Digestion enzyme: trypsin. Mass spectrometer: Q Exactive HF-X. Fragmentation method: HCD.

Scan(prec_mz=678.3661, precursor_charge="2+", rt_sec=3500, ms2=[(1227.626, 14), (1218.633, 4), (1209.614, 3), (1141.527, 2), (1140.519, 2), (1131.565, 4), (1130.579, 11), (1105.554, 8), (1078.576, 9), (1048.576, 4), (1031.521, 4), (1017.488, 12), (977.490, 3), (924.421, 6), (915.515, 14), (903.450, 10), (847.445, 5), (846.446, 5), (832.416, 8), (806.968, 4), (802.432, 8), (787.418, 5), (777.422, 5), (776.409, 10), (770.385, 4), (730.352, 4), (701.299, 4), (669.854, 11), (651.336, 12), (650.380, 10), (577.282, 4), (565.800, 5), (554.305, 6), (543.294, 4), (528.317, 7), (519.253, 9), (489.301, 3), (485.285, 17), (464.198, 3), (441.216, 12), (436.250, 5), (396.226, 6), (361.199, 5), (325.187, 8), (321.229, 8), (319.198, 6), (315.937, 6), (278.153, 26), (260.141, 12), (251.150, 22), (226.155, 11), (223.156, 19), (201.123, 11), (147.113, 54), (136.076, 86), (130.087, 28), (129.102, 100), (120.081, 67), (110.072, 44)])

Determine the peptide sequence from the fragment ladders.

For the precursor at m/z 678.3661 in charge state 2+, the neutral mass is 1354.718 Da.

In the y series, reading runs from the C-terminus and begins at water plus a proton (19.018):
y1 147.113: +128.095 = K
y2 278.153: +131.040 = M
y3 441.216: +163.063 = Y
y4 554.305: +113.089 = L/I
y6 832.416: +278.111 = a mass that would fit F + M
y7 903.450: +71.034 = A
y8 1017.488: +114.038 = N
y9 1130.579: +113.091 = L/I
y10 1227.626: +97.047 = P
The last y ion falls 128.10 short of MH+, which corresponds to K

The b ladder begins at 1.007 (a proton) and is read from the N-terminus:
b2 226.155: +225.148 = a mass that would fit K + P
b? 802.432: +576.277 = a gap that this step does not resolve
b? 915.515: +113.083 = L/I
b? 1078.576: +163.061 = Y
b? 1209.614: +131.038 = M
MH+ minus water minus the last b ion: 128.10 = K

The steps fix KPLNA[278.111 Da]LYMK, where a mass stands for residues that they leave open. Mass does not tell L from I, so L stands for either.

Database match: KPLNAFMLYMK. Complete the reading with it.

278.111 = FM (calculated 278.109)
Its calculated mass is 1354.714 Da, and the precursor gives 1354.718.

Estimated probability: 99%
Interpreted peaks: 120.08: imm F, 129.10: y1-H2O, 130.09: y1-NH3, 136.08: imm Y, 147.11: y1, 226.16: b2, 260.14: y2-H2O, 278.15: y2, 321.23: b3-H2O, 325.19: int(PLN), 396.23: int(PLNA), 436.25: b4-NH3, 441.22: y3, 464.20: int(NAFM), 543.29: int(PLNAF), 554.31: y4, 565.80: y9(2+), 669.85: precursor-NH3(2+), 802.43: b7, 832.42: y6, 903.45: y7, 915.52: b8, 1017.49: y8, 1078.58: b9, 1130.58: y9, 1209.61: b10, 1227.63: y10